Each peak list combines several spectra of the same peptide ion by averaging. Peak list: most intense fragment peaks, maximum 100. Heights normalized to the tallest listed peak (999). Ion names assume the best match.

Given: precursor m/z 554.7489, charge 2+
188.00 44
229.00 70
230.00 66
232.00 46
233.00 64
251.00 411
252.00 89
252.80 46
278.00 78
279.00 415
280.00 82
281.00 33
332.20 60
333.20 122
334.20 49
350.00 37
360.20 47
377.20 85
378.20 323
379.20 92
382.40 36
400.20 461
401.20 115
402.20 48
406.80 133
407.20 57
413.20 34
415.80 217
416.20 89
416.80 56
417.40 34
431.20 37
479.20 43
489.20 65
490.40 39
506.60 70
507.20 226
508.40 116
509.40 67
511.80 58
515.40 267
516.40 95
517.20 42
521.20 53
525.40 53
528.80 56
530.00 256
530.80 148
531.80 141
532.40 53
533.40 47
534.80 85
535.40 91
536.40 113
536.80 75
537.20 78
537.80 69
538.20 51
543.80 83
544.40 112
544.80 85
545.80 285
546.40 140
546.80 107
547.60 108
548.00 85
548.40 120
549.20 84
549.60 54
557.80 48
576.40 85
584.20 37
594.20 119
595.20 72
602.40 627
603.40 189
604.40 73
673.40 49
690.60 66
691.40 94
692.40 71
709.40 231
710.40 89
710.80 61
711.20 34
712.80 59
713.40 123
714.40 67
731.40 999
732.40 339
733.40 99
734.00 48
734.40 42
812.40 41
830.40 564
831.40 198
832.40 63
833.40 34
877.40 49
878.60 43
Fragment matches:
400.20: y4
515.40: y5
602.40: y6
731.40: y7
830.40: y8
415.80: y8^2
279.00: b2
378.20: b3
507.20: b4
594.20: b5
709.40: b6
877.40: b8
812.40: y8-H2O
360.20: b3-H2O
489.20: b4-H2O
691.40: b6-H2O
251.00: a2
479.20: a4
545.80: precursor-H2O^2
379.20: b3 M+1
401.20: y4 M+1
516.40: y5 M+1
603.40: y6 M+1
710.40: b6 M+1
732.40: y7 M+1
831.40: y8 M+1
Likeliest peptide: DYVESDPAGR
ID confidence: 0.99
Calculated monoisotopic mass: 1107.4833 Da
Bond coverage: 6 of 9
Order not shown by the fragments: D1-Y2, P7-A8, G9-R10

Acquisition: This one is from Danio rerio. Fragmentation type: CID. Fragment m/z values are accurate only to about 0.5.